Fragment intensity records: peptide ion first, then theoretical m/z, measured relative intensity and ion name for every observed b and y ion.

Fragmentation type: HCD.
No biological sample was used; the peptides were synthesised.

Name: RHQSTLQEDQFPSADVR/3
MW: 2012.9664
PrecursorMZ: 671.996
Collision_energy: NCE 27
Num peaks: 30
175.1190 5 y1
274.1874 21 y2
294.1673 4 b2
305.6564 2 b5 2+
322.6718 20 y6 2+
396.2060 5 y7 2+
422.2259 4 b3
426.2278 15 b7 2+
490.7491 17 b8 2+
517.7487 2 y9 2+
547.2834 6 y5
548.2625 30 b9 2+
610.3056 7 b5
612.2918 56 b10 2+
644.3362 100 y6
685.8260 28 b11 2+
723.3896 16 b6
734.3524 2 b12 2+
791.4046 23 y7
813.3870 2 b14 2+
851.4482 12 b7
870.9005 22 b15 2+
919.4632 7 y8
980.4908 6 b8
1034.4901 6 y9
1095.5178 9 b9
1163.5327 9 y10
1223.5763 4 b10
1291.5913 2 y11
1370.6448 10 b11

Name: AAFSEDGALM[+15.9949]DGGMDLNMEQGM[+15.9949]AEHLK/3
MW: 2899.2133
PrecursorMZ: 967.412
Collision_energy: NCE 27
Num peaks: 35
143.0815 34 b2
147.1128 25 y1
260.1969 20 y2
290.1499 48 b3
377.1819 27 b4
397.2558 30 y3
506.2245 20 b5
526.2984 14 y4
595.2706 14 y10 2+
597.3355 18 y5
621.2515 11 b6
678.2729 11 b7
708.8341 11 y12 2+
744.3709 14 y6
749.3101 30 b8
766.3476 9 y13 2+
801.3923 57 y7
831.8679 7 y14 2+
862.3941 23 b9
888.8893 41 y16 2+
929.4509 48 y8
946.4028 55 y17 2+
1019.9205 66 y18 2+
1058.4935 50 y9
1076.4625 100 y19 2+
1111.9811 23 y20 2+
1140.4918 75 y21 2+
1198.0052 70 y22 2+
1262.5266 41 y23 2+
1303.5769 34 y11
1306.0426 59 y24 2+
1379.5768 9 y25 2+
1416.6610 14 y12
1531.6880 14 y13
1719.7499 11 y15

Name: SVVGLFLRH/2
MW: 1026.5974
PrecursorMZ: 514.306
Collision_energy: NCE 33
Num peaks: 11
156.0768 69 y1
187.1077 62 b2
312.1779 9 y2
343.1976 10 b4
371.7216 12 y6 2+
421.2558 27 y7 2+
425.2619 15 y3
572.3303 39 y4
685.4144 15 y5
742.4359 100 y6
841.5043 83 y7

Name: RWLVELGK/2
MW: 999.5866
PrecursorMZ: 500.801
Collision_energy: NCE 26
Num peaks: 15
147.1128 30 y1
204.1343 60 y2
317.2183 46 y3
342.6950 2 b5 2+
343.1877 1 b2
399.2371 1 b6 2+
446.2609 11 y4
456.2718 7 b3
545.3293 4 y5
555.3401 21 b4
658.4134 3 y6
684.3828 100 b5
797.4669 56 b6
844.4927 7 y7
854.4883 54 b7

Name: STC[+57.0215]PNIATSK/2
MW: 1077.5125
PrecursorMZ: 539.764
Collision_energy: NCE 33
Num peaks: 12
147.1128 5 y1
189.0870 14 b2
234.1448 6 y2
335.1925 9 y3
349.1176 4 b3
365.7083 7 y7 2+
406.2296 14 y4
445.7237 39 y8 2+
519.3137 6 y5
633.3566 8 y6
730.4094 100 y7
890.4400 29 y8

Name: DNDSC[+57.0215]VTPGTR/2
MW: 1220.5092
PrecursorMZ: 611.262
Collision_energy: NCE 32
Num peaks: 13
175.1190 7 y1
230.0771 28 b2
276.1666 2 y2
333.1881 5 y3
345.1041 20 b3
430.2408 100 y4
432.1361 12 b4
531.2885 73 y5
592.1667 3 b5
630.3569 51 y6
790.3876 52 y7
877.4196 46 y8
992.4466 28 y9

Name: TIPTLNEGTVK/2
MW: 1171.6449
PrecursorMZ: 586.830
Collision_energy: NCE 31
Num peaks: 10
147.1128 40 y1
215.1390 100 b2
312.1918 7 b3
404.2504 20 y4
479.7638 67 y9 2+
533.2930 13 y5
647.3359 33 y6
760.4199 20 y7
861.4677 20 y8
958.5204 60 y9

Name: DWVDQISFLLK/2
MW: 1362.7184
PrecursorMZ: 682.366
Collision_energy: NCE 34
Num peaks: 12
147.1128 27 y1
260.1969 23 y2
302.1135 100 b2
373.2809 14 y3
401.1819 8 b3
516.2089 3 b4
520.3494 14 y4
607.3813 25 y5
720.4655 17 y6
848.5240 13 y7
963.5510 52 y8
1062.6194 46 y9

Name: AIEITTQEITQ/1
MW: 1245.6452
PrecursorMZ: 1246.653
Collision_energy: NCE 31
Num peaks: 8
147.0764 10 y1
185.1284 36 b2
248.1241 18 y2
314.1711 100 b3
528.3028 37 b5
629.3505 11 b6
757.4091 19 b7
886.4517 62 b8